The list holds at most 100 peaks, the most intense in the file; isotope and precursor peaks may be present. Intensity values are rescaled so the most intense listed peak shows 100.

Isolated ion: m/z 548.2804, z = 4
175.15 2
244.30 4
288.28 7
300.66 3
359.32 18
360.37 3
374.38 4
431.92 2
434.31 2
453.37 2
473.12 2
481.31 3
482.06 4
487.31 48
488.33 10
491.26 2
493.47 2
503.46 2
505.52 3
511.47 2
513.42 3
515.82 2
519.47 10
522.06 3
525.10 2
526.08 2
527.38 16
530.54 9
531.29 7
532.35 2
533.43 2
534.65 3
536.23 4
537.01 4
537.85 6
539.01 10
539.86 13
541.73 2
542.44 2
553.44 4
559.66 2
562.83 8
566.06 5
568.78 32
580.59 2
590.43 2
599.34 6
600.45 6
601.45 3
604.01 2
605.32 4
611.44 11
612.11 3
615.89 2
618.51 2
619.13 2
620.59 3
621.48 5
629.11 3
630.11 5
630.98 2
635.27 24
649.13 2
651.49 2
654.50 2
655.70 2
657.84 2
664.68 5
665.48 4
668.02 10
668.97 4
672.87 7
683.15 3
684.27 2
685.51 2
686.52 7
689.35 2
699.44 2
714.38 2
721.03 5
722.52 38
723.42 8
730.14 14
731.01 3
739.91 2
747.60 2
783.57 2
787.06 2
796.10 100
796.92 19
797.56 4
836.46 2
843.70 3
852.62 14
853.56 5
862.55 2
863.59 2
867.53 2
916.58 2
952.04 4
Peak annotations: 796.10 b13++; 487.31 y4; 722.52 b12++; 568.78 b14+++; 635.27 b16+++; 359.32 y3; 852.62 b14++; 539.86 b9-H2O++; 539.01 y9-H2O++; 488.33 y4 isotope; 288.28 y2; 600.45 y5; 599.34 b10++; 952.04 b16++; 601.45 y5 isotope; 360.37 y3 isotope; 175.15 y1
Best candidate: NVKPEHYLN[Deamidated]TMDFLQAIR
Confidence: 85%
Not ruled out: N[Deamidated]VKPEHYLNTMDFLQAIR 10%
Modified residues: deamidation on N9 | Formula: C98H152N26O29S | Calculated mass: 2189.0939 Da | Precursor mass error: -0.7 ppm | Share of listed intensity explained: 52% | Precursor neutral mass: 2189.092 Da

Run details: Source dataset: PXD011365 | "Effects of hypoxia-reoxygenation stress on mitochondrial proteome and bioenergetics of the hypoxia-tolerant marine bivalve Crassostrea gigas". Species sampled: Magallana gigas. Experimental condition: material: gill mitochondria; extract: phosphoprotein-enriched mitochondrial proteins. Protein digestion was performed with trypsin. MS2 fragmentation method: CID. Fragment tolerance: 0.5 m/z.